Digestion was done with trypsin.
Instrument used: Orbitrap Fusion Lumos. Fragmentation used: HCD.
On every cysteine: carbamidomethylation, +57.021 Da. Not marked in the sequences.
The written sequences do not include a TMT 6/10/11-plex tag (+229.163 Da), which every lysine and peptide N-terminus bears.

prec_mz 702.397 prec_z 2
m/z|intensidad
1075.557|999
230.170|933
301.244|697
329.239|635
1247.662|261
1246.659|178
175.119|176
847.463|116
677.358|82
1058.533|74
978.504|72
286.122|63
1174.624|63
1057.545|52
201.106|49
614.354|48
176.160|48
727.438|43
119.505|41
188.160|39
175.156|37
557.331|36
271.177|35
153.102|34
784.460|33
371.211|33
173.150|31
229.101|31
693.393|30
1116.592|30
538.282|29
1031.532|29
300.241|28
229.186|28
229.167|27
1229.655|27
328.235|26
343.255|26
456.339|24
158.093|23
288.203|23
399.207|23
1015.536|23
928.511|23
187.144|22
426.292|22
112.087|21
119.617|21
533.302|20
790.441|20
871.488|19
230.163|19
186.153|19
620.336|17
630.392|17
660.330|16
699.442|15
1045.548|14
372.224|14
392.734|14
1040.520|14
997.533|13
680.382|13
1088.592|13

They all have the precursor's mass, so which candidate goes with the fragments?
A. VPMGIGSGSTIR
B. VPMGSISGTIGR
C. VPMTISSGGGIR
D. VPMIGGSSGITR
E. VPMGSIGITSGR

Option: A; peptide: VPMGIGSGSTIR. Matches (b and y ions) = 20 for A, 11 for B, 11 for C, 16 for D and 13 for E.

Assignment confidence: secure, 99%
Fragment matches: 175.119 = y(1)+; 288.203 = y(2)+; 533.302 = y(5)+; 620.336 = y(6)+; 677.358 = y(7)+; 790.441 = y(8)+; 847.463 = y(9)+; 978.504 = y(10)+; 1075.557 = y(11)+; 538.282 = y(11)++; 329.239 = b(1)+; 426.292 = b(2)+; 557.331 = b(3)+; 614.354 = b(4)+; 727.438 = b(5)+; 784.460 = b(6)+; 871.488 = b(7)+; 928.511 = b(8)+; 1015.536 = b(9)+; 1116.592 = b(10)+; 158.093 = y(1)-NH3+; 271.177 = y(2)-NH3+; 372.224 = y(3)-NH3+; 660.330 = y(7)-NH3+; 1057.545 = y(11)-H2O+; 1058.533 = y(11)-NH3+; 997.533 = b(9)-H2O+; 301.244 = a(1)+; 699.442 = a(5)+; 1088.592 = a(10)+; 693.393 = prec-H2O++; 201.106 = int PM-CO; 229.101 = int PM; 286.122 = int PMG; 399.207 = int PMGI; 112.087 = imm R-NH3; 230.170 = intact tag